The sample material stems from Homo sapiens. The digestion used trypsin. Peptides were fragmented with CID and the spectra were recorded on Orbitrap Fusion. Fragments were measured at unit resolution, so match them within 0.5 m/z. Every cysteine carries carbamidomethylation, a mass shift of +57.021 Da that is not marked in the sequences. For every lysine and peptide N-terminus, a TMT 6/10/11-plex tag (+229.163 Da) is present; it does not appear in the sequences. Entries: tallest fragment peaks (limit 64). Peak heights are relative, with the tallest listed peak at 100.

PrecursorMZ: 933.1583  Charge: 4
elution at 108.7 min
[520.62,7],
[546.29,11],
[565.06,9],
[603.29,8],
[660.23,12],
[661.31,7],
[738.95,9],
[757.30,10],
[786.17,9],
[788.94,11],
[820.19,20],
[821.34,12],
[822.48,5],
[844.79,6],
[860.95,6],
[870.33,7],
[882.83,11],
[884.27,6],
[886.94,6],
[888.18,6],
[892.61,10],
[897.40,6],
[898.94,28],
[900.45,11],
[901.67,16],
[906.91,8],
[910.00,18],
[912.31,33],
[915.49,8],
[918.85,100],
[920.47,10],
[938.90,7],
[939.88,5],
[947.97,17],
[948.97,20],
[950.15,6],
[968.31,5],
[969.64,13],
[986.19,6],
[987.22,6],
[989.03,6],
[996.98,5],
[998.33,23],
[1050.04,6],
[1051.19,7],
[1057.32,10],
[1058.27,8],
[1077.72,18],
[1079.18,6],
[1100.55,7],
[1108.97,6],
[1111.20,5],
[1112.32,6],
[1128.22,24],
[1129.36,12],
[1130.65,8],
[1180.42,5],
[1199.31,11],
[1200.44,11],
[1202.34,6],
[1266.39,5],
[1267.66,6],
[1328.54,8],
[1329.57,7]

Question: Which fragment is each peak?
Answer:
mz,ion
660.23,y6+
757.30,y13++
786.17,b5+
820.19,y7+
821.34,y7+ isotope
918.85,y17++
947.97,b16++
948.97,y8+
950.15,y8+ isotope
968.31,b7-H2O+
986.19,b7+
1050.04,y9+
1057.32,b8+
1058.27,b8+ isotope
1077.72,y20++
1108.97,b20++
1128.22,b9+ or y21++
1199.31,b10+
1200.44,b10+ isotope
1328.54,b11+
1329.57,b11+ isotope

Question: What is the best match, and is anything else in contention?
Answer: LQSLDLSAAAEM[Oxidation]TCGTPPGASCSETECGGPNCR, very high, 99%